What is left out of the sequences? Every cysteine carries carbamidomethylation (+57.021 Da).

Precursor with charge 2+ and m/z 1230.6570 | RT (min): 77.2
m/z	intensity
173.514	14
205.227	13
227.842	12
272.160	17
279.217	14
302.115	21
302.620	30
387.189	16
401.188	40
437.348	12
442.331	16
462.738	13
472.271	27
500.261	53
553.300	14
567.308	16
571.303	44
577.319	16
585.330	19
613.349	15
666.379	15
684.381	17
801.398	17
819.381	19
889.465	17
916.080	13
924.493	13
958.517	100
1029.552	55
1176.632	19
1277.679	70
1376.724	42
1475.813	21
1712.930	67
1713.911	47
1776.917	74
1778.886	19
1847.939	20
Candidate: VETGIIAPGM(+15.99)VVTFAPANVTTEVK [0.90]
Formula: C110H182N26O35S; Calculated monoisotopic mass: 2459.2982 Da; Precursor error: +0.5 ppm; Explained intensity: 60%; Protein match: Elongation factor 1-alpha (ASPBRDRAFT_180763, A0A1L9UG37); Protein positions: 266-289; Taxon: Aspergillus brasiliensis; Observed mass: 2459.299 Da; Order not shown by the fragments: V1-G4, P8-M10, P16-V19, T20-K24
Interpreted peaks:
173.514	14	?
205.227	13	?
227.842	12	?
272.160	17	internal TGI
279.217	14	?
302.115	21	internal PGM(+15.99)
302.620	30	?
387.189	16	b4
401.188	40	internal PGM(+15.99)V
437.348	12	?
442.331	16	?
462.738	13	?
472.271	27	?
500.261	53	?
553.300	14	?
567.308	16	?
571.303	44	?
577.319	16	y5
585.330	19	?
613.349	15	b6
666.379	15	b7-H2O
684.381	17	b7
801.398	17	?
819.381	19	?
889.465	17	?
916.080	13	?
924.493	13	y18 2+
958.517	100	y9
1029.552	55	y10
1176.632	19	y11
1277.679	70	y12
1376.724	42	y13
1475.813	21	y14
1712.930	67	y17-CH4SO
1713.911	47	?
1776.917	74	y17
1778.886	19	?
1847.939	20	y18

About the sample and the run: organism=Aspergillus brasiliensis CBS 101740. The sample: strain: CBS 101740; material: conidia; treatment: pulsed light; dose: 1.24 J/cm2. Protease for the digest: trypsin. Which instrument? Q Exactive HF.